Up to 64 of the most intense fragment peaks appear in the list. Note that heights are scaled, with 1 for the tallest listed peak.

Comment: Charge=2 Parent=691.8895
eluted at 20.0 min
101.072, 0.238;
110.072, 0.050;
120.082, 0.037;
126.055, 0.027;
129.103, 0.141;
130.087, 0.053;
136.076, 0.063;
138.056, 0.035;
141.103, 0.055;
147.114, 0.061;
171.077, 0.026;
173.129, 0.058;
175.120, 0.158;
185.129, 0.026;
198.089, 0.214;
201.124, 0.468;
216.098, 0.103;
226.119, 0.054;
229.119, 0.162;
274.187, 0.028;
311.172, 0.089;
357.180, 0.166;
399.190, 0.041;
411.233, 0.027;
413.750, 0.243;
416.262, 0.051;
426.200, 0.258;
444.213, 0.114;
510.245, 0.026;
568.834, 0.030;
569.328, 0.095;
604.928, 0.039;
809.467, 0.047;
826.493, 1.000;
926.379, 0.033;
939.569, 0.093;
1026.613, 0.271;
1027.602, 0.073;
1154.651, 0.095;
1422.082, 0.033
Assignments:
175.12,y1 +R
274.19,y2 +V
416.26,y4 +AA
826.49,y7 +PQK[Carbamidomethyl]
413.75,y7++
939.57,y8 +L
1026.61,y9 +S
1154.65,y10 +Q
229.12,b2 +DI
357.18,b3 +Q
444.21,b4 +S
809.47,y7-NH3
568.83,y10-H2O++
569.33,y10-NH3++
426.20,b4-H2O
201.12,a2
198.09,QS-H2O internal
216.10,QS internal
226.12,PQ internal
101.07,immonium Q
Best match: DIQSLPQK[Carbamidomethyl]AAVR - 0.70

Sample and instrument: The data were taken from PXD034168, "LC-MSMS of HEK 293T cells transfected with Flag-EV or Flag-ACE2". Origin (species): Homo sapiens. Sample details: strain: HEK293T; material: cell lysate; genotype: Flag empty vector; treatment: bait: none (Flag empty vector control); extract: anti-FLAG M2 immunoprecipitation, whole gel lane. The protein sample was treated with trypsin for digestion. Data were collected with HCD fragmentation on Q Exactive HF.